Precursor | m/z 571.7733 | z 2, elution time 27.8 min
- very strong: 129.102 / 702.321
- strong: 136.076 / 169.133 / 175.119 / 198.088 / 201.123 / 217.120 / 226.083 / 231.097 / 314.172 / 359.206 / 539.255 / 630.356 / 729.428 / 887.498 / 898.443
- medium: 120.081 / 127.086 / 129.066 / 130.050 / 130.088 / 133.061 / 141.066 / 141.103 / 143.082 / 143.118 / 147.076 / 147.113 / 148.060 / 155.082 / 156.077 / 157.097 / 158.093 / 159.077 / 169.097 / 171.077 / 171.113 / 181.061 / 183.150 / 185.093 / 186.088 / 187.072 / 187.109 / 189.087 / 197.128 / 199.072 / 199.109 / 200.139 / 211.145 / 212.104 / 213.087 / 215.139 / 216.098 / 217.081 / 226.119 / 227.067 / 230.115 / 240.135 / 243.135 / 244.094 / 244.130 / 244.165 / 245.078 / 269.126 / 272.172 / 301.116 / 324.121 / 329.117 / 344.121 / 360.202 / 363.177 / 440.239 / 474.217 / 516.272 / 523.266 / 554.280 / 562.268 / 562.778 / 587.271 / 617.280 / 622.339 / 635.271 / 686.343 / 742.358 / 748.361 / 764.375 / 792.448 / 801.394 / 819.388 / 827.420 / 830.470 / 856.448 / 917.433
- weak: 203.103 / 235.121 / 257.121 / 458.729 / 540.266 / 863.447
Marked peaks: 175.12 [y1 +R], 539.26 [y4 +YSN], 702.32 [y5 +Y], 801.39 [y6 +V], 898.44 [y7 +P], 244.09 [b2 +QD], 158.09 [y1-NH3], 226.08 [b2-H2O], 227.07 [b2-NH3], 324.12 [b3-NH3], 216.10 [a2], 562.27 [p-H2O++], 136.08 [imm. Y]
Peptide matches: {"QDPVYYSNR as its M+1 isotope": 0.30, "[+43.0058]-DQGLVM[+15.9949]AGHR": 0.15}
More than one peptide fits the precursor and some of the fragments.

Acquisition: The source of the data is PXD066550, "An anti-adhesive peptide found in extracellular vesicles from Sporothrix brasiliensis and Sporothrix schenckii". In terms of species, the sample is from Sporothrix sp. The digestion used trypsin. Measured on Orbitrap Exploris 480 (HCD).